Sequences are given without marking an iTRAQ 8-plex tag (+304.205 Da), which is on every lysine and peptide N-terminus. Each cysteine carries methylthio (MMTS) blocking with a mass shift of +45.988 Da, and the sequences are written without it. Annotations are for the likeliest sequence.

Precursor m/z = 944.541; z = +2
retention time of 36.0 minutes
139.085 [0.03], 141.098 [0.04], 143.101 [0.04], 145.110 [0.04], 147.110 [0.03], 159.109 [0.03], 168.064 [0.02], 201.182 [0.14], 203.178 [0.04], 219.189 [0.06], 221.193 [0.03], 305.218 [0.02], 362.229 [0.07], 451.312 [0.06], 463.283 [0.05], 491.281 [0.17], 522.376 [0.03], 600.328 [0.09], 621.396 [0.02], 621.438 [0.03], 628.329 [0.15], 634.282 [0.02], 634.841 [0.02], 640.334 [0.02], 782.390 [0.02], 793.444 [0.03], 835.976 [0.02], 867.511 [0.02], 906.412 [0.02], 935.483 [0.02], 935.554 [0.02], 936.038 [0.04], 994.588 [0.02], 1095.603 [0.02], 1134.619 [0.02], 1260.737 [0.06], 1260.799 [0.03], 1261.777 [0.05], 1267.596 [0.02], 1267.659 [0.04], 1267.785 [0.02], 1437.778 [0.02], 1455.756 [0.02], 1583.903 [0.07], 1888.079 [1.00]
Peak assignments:
451.312	y1
1260.737	y10
362.229	b1
491.281	b2
628.329	b3
782.390	b5
1095.603	b8
1267.659	b10
1437.778	b12
1134.619	b9-18
463.283	a2
600.328	a3
935.554	prec-18^2+
936.038	prec-17^2+
Candidate: GEHPGLSIGDVAK
Assignment confidence: 99%
Monoisotopic mass: 1887.0675 Da | Order taken from the database: P4-G5, L6-I8, G9-D10, V11-A12

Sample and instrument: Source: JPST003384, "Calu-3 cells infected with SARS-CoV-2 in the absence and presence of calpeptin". In terms of species, the sample is from Homo sapiens. Sample details: strain: Calu-3; material: cells. Peptides were generated by digestion with trypsin. Which instrument? TripleTOF 5600.